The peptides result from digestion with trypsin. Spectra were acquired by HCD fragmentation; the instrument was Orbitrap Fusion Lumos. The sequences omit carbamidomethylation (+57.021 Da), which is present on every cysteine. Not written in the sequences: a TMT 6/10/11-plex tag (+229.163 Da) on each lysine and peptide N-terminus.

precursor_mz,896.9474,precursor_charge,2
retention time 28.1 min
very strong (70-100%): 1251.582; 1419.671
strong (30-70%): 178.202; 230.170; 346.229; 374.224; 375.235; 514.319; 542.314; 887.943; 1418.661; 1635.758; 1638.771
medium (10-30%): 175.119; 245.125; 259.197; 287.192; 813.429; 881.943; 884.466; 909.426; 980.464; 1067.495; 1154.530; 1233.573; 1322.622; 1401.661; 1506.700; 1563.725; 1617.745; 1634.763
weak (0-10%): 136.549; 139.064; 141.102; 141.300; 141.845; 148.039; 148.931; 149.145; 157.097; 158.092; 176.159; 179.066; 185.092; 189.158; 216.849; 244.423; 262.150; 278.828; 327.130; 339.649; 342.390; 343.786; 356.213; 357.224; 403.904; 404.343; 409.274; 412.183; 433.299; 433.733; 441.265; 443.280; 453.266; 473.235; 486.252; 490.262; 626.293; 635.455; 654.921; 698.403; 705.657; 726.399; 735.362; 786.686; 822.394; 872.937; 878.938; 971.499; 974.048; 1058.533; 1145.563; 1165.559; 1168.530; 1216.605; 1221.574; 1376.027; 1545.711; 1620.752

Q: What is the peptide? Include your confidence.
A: GSPAPSSASSSASDLSR - 99%

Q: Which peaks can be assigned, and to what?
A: {"int. SP-CO": 157.097, "y1-NH3": 158.092, "y1": 175.119, "int. SP": 185.092, "whole tag": 230.170, "y2-NH3": 245.125, "a1": 259.197, "y2": 262.150, "b1": 287.192, "a2": 346.229, "b2-H2O": 356.213, "y3-H2O": 357.224, "b2": 374.224, "y3": 375.235, "a3": 443.280, "b3-H2O": 453.266, "y4-NH3": 473.235, "y4": 490.262, "a4": 514.319, "b4": 542.314, "y13²⁺": 626.293, "a6": 698.403, "b6": 726.399, "y7": 735.362, "b7": 813.429, "y8": 822.394, "b8": 884.466, "precursor-H2O²⁺": 887.943, "y9": 909.426, "b9": 971.499, "y10": 980.464, "b10": 1058.533, "y11": 1067.495, "b11": 1145.563, "y12": 1154.530, "b12": 1216.605, "y13-H2O": 1233.573, "y13": 1251.582, "y14": 1322.622, "y15-H2O": 1401.661, "b14": 1418.661, "y15": 1419.671, "y16": 1506.700}

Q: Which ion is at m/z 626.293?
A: Ion: y13²⁺. m/z: 626.293. Corresponds to the last 13 residues (PSSASSSASDLSR), charge 2+.

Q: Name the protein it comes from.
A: COP9 signalosome complex subunit 1 (Gps1, G3UXW9), residues 3 to 19.